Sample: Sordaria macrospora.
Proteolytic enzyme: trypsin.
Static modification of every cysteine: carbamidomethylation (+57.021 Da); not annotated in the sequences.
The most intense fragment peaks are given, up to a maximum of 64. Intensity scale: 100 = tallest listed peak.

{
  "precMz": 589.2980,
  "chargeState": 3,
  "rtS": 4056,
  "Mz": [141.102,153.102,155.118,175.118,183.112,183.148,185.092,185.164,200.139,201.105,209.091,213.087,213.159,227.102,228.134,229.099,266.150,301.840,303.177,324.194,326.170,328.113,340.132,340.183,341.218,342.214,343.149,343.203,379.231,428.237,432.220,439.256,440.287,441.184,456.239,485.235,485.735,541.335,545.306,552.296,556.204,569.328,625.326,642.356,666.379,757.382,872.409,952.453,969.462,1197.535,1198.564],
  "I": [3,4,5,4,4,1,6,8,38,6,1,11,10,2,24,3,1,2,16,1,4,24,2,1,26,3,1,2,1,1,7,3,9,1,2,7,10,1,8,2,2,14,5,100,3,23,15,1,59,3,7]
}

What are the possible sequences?
NILVEPMPDDPLEQR, probability 99%

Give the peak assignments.
- 175.118: y1
- 303.177: y2
- 432.220: y3
- 545.306: y4
- 642.356: y5
- 757.382: y6
- 872.409: y7
- 969.462: y8
- 485.235: y8^2
- 228.134: b2
- 341.218: b3
- 440.287: b4
- 569.328: b5
- 666.379: b6
- 625.326: y5-17
- 324.194: b3-17
- 552.296: b5-17
- 200.139: a2
- 541.335: a5
- 185.092: int PD-28
- 185.164: int LV-28
- 201.105: int PM-28
- 209.091: int EP-18
- 213.087: int PD
- 213.159: int LV
- 227.102: int EP
- 229.099: int PM
- 326.170: int VEP
- 328.113: int PDD
- 439.256: int LVEP
- 556.204: int PMPDD